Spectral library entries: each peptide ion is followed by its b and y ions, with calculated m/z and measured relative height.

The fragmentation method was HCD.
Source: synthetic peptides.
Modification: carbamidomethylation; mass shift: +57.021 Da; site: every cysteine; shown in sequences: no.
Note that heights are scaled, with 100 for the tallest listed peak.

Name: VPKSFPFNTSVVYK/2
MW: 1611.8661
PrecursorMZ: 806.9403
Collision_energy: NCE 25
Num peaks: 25
147.1128 8 y1
197.1284 13 b2
310.1761 23 y2
325.2234 24 b3
409.2445 10 y3
412.2554 13 b4
553.2875 1 b10²⁺
559.3239 38 b5
595.3450 2 y5
602.8217 4 b11²⁺
652.3559 2 b12²⁺
696.3926 4 y6
708.8797 48 y12²⁺
733.8876 1 b13²⁺
757.4061 100 y13²⁺
803.4450 1 b7
957.5040 2 y8
1054.5568 78 y9
1105.5676 3 b10
1201.6252 18 y10
1204.6361 8 b11
1288.6572 38 y11
1303.7045 13 b12
1416.7522 11 y12
1466.7678 2 b13

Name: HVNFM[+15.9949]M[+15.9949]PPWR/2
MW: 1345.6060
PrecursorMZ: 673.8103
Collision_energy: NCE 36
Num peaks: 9
175.1190 16 y1
237.1346 100 b2
351.1775 10 b3
458.2510 3 y3
555.3038 32 y4
702.3392 7 y5
849.3746 3 y6
996.4430 3 y7
1110.4860 12 y8

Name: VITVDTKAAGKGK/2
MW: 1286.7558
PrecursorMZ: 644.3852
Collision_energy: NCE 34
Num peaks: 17
147.1128 37 y1
204.1343 36 y2
213.1598 16 b2
314.2074 76 b3
332.2292 8 y3
380.7374 8 y8²⁺
389.2507 21 y4
438.2509 19 y9²⁺
460.2878 19 y5
478.7742 7 b10²⁺
487.7851 53 y10²⁺
531.3250 41 y6
659.4199 21 y7
828.4825 10 b8
875.4945 100 y9
956.5411 11 b10
974.5629 97 y10

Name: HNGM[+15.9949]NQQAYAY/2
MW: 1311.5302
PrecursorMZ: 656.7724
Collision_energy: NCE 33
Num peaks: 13
182.0812 74 y1
252.1091 8 b2
253.1183 43 y2
349.6374 41 b6²⁺
413.6667 52 b7²⁺
416.1816 7 y3
449.1852 49 b8²⁺
456.1660 12 b4
570.2089 10 b5
698.2675 21 b6
826.3260 24 b7
897.3632 100 b8
1060.4265 11 b9

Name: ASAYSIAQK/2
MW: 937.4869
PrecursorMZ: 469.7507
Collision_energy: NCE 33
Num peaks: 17
147.1128 15 y1
159.0764 50 b2
230.1135 5 b3
230.1499 1 y4²⁺
273.6659 1 y5²⁺
275.1714 27 y2
346.2085 64 y3
355.1976 9 y6²⁺
390.7162 1 y7²⁺
393.1768 2 b4
459.2926 27 y4
480.2089 1 b5
546.3246 100 y5
593.2930 1 b6
709.3879 70 y6
780.4250 48 y7
867.4570 15 y8

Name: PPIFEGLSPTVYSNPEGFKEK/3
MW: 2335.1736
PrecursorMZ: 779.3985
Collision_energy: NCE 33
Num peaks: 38
147.1128 7 y1
195.1128 3 b2
276.1554 9 y2
308.1969 20 b3
404.2504 20 y3
417.7214 34 y7²⁺
455.2653 15 b4
474.7429 8 y8²⁺
518.2589 4 y9²⁺
551.3188 8 y4
584.3079 21 b5
599.7906 9 y10²⁺
608.3402 35 y5
641.3293 16 b6
649.3248 2 y11²⁺
699.8486 1 y12²⁺
737.3828 12 y6
748.3750 7 y13²⁺
754.4134 40 b7
791.8910 2 y14²⁺
834.4356 100 y7
841.4454 79 b8
848.4330 1 y15²⁺
876.9438 1 y16²⁺
938.4982 2 b9
948.4785 22 y8
1014.9993 1 y18²⁺
1035.5105 43 y9
1039.5459 39 b10
1138.6143 24 b11
1198.5739 35 y10
1297.6423 7 y11
1301.6776 2 b12
1388.7096 1 b13
1398.6899 4 y12
1495.7427 3 y13
1502.7526 2 b14
1582.7748 1 y14

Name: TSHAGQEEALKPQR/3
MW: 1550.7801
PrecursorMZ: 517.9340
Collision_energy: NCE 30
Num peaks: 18
175.1190 15 y1
189.0870 9 b2
303.1775 14 y2
326.1459 29 b3
356.7269 21 y6²⁺
397.1830 20 b4
400.2303 71 y3
421.2481 9 y7²⁺
528.3253 26 y4
578.3094 57 y10²⁺
582.2631 10 b6
613.8280 100 y11²⁺
641.4093 13 y5
682.3575 38 y12²⁺
711.3057 9 b7
712.4464 9 y6
911.3854 15 b9
1024.4694 12 b10

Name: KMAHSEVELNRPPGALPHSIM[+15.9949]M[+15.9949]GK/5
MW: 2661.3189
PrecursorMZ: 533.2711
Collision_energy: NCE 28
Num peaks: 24
147.1128 13 y1
234.6230 24 b4²⁺
278.1390 18 b5²⁺
342.6603 62 b6²⁺
392.1945 30 b7²⁺
432.5557 15 b11³⁺
456.7158 21 b8²⁺
466.7201 39 y8²⁺
468.2387 39 b4
497.2575 9 b13³⁺
498.2051 8 y4
513.2579 23 b9²⁺
539.9437 22 b15³⁺
546.6132 26 y15³⁺
584.3079 90 y16³⁺
611.2891 25 y5
627.3221 100 y17³⁺
660.3449 89 y18³⁺
684.3441 41 y13²⁺
698.3212 67 y6
703.3591 28 y19³⁺
732.3698 15 y20³⁺
809.4119 39 b15²⁺
865.9540 15 b16²⁺

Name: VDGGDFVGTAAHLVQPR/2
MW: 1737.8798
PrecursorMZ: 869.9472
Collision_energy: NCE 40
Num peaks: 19
175.1190 67 y1
215.1026 56 b2
272.1241 11 b3
272.1717 100 y2
329.1456 8 b4
400.2303 52 y3
444.1725 37 b5
446.2616 3 y8²⁺
499.2987 53 y4
525.2961 10 y10²⁺
564.2595 14 b12²⁺
591.2409 13 b6
612.3828 54 y5
749.4417 41 y6
820.4788 27 y7
891.5159 24 y8
992.5636 12 y9
1049.5851 65 y10
1148.6534 15 y11

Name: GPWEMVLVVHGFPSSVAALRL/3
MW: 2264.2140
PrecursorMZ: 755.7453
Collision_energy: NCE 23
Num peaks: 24
132.1019 16 y1
155.0815 31 b2
341.1608 30 b3
457.2769 27 y9²⁺
470.2034 21 b4
543.3613 20 y5
601.2439 12 b5
627.8513 29 y12²⁺
676.8446 12 b12²⁺
700.3123 16 b6
725.3710 14 b13²⁺
726.9197 34 y14²⁺
783.4617 64 y15²⁺
813.3964 14 b7
832.9960 51 y16²⁺
897.4558 14 b17²⁺
898.5162 100 y17²⁺
913.5466 56 y9
963.0375 59 y18²⁺
989.5164 12 b19²⁺
1056.0771 46 y19²⁺
1060.6150 38 y10
1117.6365 14 y11
1352.6820 11 b12